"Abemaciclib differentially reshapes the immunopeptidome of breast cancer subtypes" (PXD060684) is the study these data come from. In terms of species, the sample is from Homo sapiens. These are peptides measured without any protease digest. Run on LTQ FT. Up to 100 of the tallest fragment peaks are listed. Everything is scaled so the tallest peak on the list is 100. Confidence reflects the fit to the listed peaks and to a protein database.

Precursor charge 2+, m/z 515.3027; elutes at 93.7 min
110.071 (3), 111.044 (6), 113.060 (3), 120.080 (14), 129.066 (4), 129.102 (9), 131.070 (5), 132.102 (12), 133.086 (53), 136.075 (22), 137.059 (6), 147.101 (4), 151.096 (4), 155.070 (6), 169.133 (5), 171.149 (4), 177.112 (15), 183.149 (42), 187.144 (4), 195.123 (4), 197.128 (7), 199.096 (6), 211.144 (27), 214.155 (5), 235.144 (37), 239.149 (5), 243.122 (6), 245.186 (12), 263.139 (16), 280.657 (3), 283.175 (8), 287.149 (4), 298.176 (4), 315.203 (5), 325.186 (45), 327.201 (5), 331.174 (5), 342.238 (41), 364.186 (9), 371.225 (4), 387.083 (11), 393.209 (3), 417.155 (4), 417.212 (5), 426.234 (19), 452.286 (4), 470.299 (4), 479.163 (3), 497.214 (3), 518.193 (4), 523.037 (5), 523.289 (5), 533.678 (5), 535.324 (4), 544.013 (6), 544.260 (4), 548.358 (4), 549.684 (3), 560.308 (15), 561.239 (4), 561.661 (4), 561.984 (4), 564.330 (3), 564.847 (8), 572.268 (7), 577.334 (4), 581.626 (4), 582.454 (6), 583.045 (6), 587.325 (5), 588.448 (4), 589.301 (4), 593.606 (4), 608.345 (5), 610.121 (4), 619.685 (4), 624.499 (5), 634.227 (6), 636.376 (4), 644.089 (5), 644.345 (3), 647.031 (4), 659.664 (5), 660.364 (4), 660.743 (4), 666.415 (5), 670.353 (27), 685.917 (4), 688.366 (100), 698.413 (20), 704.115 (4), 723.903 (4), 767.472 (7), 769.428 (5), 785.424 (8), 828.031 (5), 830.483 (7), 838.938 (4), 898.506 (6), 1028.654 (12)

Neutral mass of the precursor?
In daltons, 1028.591, from (m/z − 1.00728) × 2.

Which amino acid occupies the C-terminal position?
Leucine or isoleucine (L/I).

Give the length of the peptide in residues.
Number of residues: 9.

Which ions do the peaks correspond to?
y1 +L = 132.102, y2 +L = 245.186, y3 +P = 342.238, y4 +Q = 470.299, y6 +PV = 666.415, y7 +T = 767.472, b2 +YV = 263.139, b3 +T = 364.186, b5 +PV = 560.308, b6 +Q = 688.366, b7 +P = 785.424, b8 +L = 898.506, y4-H2O = 452.286, b6-H2O = 670.353, a2 = 235.144, internal VTP = 298.176, internal PVQ = 325.186, internal TPVQ = 426.234, internal PVQPL = 535.324, immonium Y = 136.075

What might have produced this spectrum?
{"YVTPVQPLL": "99%"}

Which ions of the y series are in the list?
y1, y2, y3, y4, y6 and y7.